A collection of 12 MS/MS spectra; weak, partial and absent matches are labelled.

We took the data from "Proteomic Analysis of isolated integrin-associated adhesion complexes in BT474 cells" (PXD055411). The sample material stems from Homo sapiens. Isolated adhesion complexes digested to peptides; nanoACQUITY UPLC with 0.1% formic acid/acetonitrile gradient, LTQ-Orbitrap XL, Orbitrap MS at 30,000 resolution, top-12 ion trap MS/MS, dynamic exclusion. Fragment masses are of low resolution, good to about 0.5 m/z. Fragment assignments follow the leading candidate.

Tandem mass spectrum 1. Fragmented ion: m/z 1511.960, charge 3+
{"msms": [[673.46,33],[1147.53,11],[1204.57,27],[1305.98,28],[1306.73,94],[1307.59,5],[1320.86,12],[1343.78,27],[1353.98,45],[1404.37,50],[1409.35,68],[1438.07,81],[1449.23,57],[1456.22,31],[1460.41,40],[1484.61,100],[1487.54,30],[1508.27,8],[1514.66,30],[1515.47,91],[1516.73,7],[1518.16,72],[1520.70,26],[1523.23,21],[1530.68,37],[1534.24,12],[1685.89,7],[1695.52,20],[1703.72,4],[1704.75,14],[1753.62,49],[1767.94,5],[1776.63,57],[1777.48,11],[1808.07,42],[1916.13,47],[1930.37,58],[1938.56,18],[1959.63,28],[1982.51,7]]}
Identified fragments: -
Assignment: no reliable match

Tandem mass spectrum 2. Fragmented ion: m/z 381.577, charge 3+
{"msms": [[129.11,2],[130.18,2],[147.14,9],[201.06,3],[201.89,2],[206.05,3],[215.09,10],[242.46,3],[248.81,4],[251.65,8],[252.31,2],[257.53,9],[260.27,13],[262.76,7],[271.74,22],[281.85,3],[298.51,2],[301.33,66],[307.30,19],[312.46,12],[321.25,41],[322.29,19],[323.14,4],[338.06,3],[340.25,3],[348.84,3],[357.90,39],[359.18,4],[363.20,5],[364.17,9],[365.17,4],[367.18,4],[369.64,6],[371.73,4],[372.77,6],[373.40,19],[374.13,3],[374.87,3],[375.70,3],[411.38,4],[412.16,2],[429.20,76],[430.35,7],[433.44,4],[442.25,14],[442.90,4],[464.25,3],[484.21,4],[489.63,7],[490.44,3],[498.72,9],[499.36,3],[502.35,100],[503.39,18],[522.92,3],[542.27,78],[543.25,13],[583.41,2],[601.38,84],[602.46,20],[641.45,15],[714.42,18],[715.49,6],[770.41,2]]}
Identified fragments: -
Assignment: no reliable match

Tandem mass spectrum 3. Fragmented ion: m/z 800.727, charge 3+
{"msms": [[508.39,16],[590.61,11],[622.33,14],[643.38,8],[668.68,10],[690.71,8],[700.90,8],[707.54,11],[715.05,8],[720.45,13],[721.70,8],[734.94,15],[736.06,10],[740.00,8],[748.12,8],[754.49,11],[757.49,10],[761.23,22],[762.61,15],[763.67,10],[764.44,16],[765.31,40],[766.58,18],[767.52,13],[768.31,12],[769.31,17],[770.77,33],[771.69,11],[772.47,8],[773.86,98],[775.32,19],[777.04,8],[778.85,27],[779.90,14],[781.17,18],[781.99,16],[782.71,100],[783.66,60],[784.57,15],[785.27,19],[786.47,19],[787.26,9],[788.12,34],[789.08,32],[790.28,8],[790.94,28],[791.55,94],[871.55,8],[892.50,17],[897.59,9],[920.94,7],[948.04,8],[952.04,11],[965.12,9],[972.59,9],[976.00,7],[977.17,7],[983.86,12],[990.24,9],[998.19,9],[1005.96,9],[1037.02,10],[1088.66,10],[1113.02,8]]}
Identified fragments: -
Assignment: unidentified

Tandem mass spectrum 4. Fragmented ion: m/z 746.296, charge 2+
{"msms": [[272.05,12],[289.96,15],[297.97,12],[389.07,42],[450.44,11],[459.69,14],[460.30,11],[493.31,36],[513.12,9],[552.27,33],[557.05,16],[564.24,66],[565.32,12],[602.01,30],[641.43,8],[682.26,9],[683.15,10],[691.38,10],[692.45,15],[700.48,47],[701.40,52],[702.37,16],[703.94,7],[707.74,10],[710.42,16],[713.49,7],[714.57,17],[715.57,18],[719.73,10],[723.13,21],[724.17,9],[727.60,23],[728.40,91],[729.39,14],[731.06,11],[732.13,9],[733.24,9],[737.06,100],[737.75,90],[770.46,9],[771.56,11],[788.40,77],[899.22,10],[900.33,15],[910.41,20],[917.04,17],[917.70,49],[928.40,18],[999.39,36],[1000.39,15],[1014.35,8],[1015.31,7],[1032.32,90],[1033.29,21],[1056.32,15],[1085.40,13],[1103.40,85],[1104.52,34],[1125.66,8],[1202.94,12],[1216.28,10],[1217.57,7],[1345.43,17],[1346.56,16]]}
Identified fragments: -
Assignment: unidentified

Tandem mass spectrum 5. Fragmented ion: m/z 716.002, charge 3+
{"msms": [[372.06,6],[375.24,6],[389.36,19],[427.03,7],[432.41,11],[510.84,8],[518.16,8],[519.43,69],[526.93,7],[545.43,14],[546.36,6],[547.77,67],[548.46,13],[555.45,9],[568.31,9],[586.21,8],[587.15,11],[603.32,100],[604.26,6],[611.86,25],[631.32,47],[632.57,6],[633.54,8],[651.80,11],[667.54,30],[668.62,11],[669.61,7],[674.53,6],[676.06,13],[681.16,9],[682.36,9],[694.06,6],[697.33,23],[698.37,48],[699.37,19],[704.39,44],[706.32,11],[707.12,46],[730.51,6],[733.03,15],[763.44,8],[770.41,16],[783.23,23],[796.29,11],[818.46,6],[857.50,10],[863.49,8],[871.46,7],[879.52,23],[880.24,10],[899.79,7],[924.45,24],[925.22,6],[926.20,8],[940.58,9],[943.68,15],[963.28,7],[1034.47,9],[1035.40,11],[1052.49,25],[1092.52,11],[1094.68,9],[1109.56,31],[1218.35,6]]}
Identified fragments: -
Assignment: unassigned

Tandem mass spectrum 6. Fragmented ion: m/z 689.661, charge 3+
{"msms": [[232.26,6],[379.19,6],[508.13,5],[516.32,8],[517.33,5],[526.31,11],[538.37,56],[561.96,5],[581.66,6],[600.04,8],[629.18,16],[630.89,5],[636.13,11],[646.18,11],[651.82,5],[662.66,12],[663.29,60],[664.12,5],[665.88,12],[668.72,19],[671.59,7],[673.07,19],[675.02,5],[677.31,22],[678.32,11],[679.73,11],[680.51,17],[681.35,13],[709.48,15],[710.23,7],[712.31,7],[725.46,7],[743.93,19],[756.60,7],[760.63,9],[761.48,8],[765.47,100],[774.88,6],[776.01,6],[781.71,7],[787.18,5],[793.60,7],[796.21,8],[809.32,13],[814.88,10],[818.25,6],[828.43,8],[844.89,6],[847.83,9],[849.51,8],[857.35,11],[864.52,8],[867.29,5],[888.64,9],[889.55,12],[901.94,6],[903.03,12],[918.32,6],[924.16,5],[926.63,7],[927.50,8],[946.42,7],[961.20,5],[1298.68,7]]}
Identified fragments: [(232.26, "y2 +GR"), (379.19, "y3 +M(ox)"), (526.31, "y4 +F"), (889.55, "y7 +SEF"), (946.42, "y8 +G"), (668.72, "y11++ +ELF"), (765.47, "y13++ +PP"), (814.88, "y14++ +V"), (888.64, "y15++ +F"), (924.16, "y16++ +A"), (538.37, "b5"), (844.89, "b15++"), (756.60, "y13-H2O++")]
Assignment: YGAFVPPELFGSEFFM(ox)GR
Assignment confidence: high
Next best: nothing close

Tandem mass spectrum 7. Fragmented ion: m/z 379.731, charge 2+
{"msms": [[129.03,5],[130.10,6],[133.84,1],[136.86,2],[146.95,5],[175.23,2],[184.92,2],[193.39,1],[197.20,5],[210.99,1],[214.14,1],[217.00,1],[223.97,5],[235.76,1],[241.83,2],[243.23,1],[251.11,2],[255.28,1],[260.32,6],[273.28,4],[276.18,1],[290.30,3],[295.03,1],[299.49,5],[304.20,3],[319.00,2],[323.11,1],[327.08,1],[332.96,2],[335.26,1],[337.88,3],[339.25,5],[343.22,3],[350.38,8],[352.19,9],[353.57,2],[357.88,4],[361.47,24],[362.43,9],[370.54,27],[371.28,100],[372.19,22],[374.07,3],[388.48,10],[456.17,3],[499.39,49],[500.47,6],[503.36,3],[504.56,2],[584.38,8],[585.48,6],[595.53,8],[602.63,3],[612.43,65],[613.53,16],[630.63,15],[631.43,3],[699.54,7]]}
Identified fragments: [(260.32, "y2 +LK"), (630.63, "y5 +VRD"), (499.39, "b5"), (612.43, "b6 +L"), (130.10, "y1-NH3"), (595.53, "b6-NH3"), (370.54, "prec-H2O++"), (500.47, "b5 isotope"), (613.53, "b6 isotope")]
Assignment: GAVRDLK
Assignment confidence: low
Next best: nothing close

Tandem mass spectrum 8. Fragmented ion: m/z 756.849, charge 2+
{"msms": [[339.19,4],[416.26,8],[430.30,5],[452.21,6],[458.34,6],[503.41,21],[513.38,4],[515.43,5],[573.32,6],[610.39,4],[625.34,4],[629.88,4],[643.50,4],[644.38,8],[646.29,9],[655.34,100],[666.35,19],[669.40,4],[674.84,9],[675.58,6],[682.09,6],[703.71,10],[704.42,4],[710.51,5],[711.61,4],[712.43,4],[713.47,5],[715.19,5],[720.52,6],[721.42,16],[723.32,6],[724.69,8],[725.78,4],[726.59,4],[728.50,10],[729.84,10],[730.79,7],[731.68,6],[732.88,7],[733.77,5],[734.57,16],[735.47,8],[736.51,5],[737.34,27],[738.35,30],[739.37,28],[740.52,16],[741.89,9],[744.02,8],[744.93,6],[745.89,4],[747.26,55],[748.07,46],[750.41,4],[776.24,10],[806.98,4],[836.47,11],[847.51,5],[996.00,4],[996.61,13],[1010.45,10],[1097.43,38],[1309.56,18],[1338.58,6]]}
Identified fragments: [(644.38, "y5"), (458.34, "b6"), (515.43, "b7 +G"), (682.09, "b8 +S(ph)"), (996.61, "b10 +WQ"), (430.30, "a6"), (1309.56, "a13"), (747.26, "prec-H2O++")]
Assignment: GK(ox)GAAGGS(ph)WQQRGR picked at isotope +1
Assignment confidence: medium
Next best: nothing close

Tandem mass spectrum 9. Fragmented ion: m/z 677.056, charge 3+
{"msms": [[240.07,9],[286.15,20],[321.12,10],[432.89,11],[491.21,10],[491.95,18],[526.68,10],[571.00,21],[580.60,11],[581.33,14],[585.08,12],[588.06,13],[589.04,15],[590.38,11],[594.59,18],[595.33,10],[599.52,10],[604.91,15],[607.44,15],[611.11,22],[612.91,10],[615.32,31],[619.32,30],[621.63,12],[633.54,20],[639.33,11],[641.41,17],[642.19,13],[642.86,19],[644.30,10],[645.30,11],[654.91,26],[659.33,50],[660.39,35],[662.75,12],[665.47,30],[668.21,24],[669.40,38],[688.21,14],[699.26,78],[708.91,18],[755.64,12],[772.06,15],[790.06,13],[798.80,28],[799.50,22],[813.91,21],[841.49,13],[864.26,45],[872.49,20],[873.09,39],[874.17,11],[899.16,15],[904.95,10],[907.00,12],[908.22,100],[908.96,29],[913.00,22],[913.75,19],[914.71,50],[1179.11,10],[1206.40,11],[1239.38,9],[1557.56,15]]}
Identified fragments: -
Assignment: unassigned

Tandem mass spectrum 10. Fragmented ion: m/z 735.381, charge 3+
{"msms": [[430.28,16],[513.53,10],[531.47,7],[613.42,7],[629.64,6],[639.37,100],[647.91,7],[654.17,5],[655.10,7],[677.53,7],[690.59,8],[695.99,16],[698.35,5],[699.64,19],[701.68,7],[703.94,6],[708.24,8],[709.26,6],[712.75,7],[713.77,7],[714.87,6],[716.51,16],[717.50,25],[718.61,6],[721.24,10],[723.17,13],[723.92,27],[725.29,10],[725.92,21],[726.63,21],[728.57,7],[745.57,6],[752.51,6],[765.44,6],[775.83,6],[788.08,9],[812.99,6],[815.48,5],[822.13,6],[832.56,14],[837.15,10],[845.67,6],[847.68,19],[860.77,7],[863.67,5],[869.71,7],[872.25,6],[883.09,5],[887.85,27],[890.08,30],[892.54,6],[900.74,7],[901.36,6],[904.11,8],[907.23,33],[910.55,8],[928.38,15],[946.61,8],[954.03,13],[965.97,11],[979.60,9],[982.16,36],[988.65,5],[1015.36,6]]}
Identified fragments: -
Assignment: unassigned

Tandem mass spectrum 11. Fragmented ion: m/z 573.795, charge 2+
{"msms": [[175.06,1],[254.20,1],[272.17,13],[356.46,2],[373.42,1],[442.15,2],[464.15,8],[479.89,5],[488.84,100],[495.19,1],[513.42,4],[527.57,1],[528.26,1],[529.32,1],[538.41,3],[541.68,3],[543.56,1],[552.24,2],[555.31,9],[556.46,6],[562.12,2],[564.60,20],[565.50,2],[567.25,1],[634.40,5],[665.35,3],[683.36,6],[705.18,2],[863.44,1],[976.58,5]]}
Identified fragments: -
Assignment: unidentified

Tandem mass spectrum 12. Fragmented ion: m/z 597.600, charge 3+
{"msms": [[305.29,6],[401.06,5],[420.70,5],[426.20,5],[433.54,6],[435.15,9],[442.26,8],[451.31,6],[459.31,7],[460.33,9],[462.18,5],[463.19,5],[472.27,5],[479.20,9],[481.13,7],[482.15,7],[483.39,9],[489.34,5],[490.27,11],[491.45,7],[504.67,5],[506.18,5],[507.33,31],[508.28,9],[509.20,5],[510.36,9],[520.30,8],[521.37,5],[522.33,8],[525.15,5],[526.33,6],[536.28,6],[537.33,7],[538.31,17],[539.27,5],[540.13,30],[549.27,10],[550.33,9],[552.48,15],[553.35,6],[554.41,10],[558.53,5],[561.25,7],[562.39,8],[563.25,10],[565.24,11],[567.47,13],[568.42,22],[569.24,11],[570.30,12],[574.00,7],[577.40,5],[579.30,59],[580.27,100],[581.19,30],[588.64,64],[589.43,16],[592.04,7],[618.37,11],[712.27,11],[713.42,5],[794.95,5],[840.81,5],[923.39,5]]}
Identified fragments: -
Assignment: no peptide assigned